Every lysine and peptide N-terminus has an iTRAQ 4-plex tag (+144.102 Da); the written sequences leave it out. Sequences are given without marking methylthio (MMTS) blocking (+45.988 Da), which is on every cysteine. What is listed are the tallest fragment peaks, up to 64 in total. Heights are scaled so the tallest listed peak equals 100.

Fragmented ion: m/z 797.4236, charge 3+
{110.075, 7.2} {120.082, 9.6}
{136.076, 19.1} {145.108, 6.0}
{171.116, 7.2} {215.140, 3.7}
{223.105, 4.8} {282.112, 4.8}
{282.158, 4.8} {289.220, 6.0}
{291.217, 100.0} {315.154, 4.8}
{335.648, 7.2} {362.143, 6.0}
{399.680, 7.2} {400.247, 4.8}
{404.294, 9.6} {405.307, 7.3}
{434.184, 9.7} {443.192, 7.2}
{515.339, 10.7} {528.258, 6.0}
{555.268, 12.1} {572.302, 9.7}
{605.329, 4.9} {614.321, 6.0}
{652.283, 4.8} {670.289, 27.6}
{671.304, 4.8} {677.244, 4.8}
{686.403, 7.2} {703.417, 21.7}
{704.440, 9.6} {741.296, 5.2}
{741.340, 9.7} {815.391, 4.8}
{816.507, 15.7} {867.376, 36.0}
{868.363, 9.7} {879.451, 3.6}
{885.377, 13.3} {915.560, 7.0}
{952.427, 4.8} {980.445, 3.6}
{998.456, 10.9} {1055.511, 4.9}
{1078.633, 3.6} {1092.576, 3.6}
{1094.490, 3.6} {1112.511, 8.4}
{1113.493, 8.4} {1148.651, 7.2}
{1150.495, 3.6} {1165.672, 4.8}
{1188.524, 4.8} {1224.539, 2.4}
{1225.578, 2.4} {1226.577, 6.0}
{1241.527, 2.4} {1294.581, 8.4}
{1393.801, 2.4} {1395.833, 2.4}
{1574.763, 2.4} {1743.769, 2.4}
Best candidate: HSADDAGSIGGISYVLGNQIK (99%)
Calculated monoisotopic mass: 2389.2481 Da | Precursor error: +0.4 ppm | Share of listed intensity explained: 68% | Cleavages seen: 15 of 20 | From protein: 23 kDa jasmonate-induced protein-like protein (COLO4_10462, A0A1R3K8F3) | Taxon: Corchorus olitorius | Order taken from the database: H1-D4, G17-Q19
Peak identities:
mz,ion
291.217,y1
404.294,y2
703.417,y5
816.507,y6
915.560,y7
1078.633,y8
1165.672,y9
555.268,b4
670.289,b5
335.648,b5²⁺
741.340,b6
399.680,b7²⁺
885.377,b8
443.192,b8²⁺
998.456,b9
528.258,b10²⁺
1112.511,b11
1225.578,b12
1574.763,b15
515.339,y3-NH3
686.403,y5-NH3
400.247,y6-NH3²⁺
1148.651,y9-NH3
652.283,b5-H2O
867.376,b8-H2O
434.184,b8-H2O²⁺
980.445,b9-H2O
1094.490,b11-H2O
136.076,Imm-Y
145.108,whole tag

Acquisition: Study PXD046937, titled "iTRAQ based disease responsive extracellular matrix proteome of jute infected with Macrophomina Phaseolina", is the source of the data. Organism(s): Corchorus olitorius. ECM proteins extracted with CaCl2 buffer from seedlings, acetone washed, trypsin digested, iTRAQ 4-plex labelled, pooled, SCX fractionated into 8 fractions, nanoLC-MS/MS on TripleTOF 6600 in IDA mode. Sample details: run type: fraction series; material: seedling extracellular matrix; extract: CaCl2-extracted cell wall proteins; itraq mix: uninfected control (114), Macrophomina phaseolina infected 24 h (115), 48 h (116), 96 h (117); fraction: SCX fraction 2. The sample was digested using trypsin. The instrument used was TripleTOF 6600.